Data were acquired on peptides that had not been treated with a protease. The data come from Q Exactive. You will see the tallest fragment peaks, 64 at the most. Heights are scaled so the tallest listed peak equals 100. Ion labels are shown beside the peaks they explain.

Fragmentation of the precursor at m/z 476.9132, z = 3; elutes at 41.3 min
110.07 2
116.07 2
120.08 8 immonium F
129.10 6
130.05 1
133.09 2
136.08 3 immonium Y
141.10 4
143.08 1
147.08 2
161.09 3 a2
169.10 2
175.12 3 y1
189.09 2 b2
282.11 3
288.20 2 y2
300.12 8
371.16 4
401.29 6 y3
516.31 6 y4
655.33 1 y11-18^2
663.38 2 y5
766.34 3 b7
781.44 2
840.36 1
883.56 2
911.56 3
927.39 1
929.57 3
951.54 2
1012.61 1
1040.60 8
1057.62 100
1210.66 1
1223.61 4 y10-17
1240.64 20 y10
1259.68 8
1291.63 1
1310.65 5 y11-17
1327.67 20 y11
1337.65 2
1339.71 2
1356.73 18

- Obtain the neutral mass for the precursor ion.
  Evaluating 3 × (m/z − 1.00728) gives 1427.718 Da.

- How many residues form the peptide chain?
  12 residues long.

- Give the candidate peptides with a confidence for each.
  TSSRYGNFDILR
Confidence: almost certain, 99%

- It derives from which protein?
  Neprilysin (MME, P08473), residues 100 to 111.

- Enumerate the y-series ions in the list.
  y1, y2, y3, y4, y5, y10 and y11.

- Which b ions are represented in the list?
  b2 and b7.